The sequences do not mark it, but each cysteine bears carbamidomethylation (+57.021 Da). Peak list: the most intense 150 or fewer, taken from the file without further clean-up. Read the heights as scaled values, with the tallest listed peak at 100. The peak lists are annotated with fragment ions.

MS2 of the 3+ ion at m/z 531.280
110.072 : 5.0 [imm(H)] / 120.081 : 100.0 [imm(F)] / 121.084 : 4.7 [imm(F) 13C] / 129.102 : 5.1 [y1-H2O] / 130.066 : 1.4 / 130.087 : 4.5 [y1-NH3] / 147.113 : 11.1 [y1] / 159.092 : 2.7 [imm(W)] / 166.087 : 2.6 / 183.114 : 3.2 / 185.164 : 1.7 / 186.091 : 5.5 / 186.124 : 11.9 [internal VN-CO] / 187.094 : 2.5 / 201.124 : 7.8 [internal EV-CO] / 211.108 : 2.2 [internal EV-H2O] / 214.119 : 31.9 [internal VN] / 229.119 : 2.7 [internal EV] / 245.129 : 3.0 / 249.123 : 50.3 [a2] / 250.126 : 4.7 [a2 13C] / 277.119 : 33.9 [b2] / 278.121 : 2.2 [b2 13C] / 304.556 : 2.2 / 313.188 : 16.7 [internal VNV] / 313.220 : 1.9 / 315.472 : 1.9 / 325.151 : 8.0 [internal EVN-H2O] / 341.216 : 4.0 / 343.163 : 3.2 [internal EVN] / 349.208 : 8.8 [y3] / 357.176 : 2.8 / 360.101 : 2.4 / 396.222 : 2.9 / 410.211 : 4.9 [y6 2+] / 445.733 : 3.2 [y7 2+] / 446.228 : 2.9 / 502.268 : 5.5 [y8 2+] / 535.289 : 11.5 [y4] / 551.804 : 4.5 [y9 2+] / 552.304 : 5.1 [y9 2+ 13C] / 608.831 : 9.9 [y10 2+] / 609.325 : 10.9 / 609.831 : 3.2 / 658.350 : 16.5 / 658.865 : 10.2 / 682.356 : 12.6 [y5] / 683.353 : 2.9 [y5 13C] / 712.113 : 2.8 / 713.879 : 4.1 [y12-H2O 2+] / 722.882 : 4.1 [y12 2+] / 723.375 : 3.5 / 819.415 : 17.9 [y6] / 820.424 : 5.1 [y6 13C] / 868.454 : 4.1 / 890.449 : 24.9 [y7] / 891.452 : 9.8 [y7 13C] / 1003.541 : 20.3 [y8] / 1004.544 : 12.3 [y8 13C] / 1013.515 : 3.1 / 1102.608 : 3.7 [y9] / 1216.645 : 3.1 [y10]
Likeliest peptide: FEVNVLAHFWTTK, near certain
Modified residues: none
Chemical formula: C77H110N18O19
Matched intensity: 84%
Taxon: Homo sapiens
Measured neutral mass: 1590.818 Da
Residues whose order the peaks leave open: none

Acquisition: Species: Homo sapiens. Fragmented using HCD.